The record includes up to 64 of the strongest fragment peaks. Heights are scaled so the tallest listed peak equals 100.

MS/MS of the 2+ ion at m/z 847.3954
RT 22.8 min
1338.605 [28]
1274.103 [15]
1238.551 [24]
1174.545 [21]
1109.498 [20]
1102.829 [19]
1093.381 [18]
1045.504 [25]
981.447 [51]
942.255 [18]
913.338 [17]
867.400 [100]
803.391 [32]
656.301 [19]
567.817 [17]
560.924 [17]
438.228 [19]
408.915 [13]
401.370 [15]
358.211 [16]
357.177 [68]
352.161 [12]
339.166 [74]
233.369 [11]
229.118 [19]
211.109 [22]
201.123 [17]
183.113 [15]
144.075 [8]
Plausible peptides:
- EVQVEQNPNSM[+15.9949]FQK: 99%
PTMs: oxidation on M11
Elemental formula: C71H112N20O26S
Precursor error: -0.9 ppm
Explained intensity: 64%
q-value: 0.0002
Observed mass: 1692.776 Da
Labelled peaks:
- 656.301: y5
- 867.400: y7
- 981.447: y8
- 1109.498: y9
- 1238.551: y10
- 229.118: b2
- 357.177: b3
- 1045.504: y9-CH4SO
- 1174.545: y10-CH4SO
- 211.109: b2-H2O
- 339.166: b3-H2O
- 438.228: b4-H2O
- 201.123: a2

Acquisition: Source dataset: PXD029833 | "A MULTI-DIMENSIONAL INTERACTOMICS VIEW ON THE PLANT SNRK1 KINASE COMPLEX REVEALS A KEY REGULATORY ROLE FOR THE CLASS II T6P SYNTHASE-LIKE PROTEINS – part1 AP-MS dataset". The specimen is from Arabidopsis thaliana. The enzyme used for digestion was trypsin.